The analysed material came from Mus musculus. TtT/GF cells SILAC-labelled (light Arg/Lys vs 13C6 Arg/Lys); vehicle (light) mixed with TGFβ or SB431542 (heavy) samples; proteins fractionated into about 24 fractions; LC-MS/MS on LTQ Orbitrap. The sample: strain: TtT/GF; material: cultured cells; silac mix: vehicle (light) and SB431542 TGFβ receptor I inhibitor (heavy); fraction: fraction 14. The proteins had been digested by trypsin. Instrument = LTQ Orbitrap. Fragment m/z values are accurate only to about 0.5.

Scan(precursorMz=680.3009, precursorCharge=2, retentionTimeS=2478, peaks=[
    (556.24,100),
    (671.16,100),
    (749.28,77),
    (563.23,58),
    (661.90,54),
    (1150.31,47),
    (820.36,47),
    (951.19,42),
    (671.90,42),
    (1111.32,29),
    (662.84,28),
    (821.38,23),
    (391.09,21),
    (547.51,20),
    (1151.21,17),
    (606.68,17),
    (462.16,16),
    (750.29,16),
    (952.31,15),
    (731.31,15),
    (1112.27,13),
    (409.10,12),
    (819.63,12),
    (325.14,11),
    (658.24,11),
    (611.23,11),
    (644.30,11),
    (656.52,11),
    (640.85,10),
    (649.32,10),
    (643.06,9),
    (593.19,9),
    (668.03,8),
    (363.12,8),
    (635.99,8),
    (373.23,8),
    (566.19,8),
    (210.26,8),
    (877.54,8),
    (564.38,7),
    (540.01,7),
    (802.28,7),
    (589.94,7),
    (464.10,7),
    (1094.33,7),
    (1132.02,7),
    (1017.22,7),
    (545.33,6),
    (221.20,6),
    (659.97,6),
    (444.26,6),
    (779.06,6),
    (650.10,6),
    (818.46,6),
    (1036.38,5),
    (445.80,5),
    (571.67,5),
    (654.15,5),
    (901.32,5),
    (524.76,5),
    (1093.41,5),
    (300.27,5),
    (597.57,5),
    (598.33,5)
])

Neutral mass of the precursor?
By the relation M = (m/z − 1.00728) × 2, M is 1358.587 Da.

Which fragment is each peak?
[(325.14, "y3 +DGK(+6)"), (462.16, "y4 +H"), (563.23, "y5 +T"), (749.28, "y6 +W"), (820.36, "y7 +A"), (951.19, "y8 +M"), (1111.32, "y9 +C(cam)"), (556.24, "y9^2"), (606.68, "y10^2 +T"), (409.10, "b3 +FTC(cam)"), (540.01, "b4 +M"), (611.23, "b5 +A"), (1150.31, "b9"), (545.33, "y5-18"), (731.31, "y6-18"), (802.28, "y7-18"), (1093.41, "y9-18"), (1094.33, "y9-17"), (391.09, "b3-18"), (593.19, "b5-18"), (221.20, "a2"), (671.16, "prec-18^2"), (564.38, "y5 13C"), (750.29, "y6 13C"), (821.38, "y7 13C"), (952.31, "y8 13C"), (1112.27, "y9 13C"), (1151.21, "b9 13C")]

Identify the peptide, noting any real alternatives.
FTC(cam)MAWTHDGK(+6)
Chance of being right: 99%

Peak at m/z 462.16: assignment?
The signal at m/z 462.16 is annotated y4: the last 4 residues (HDGK), charge 1+.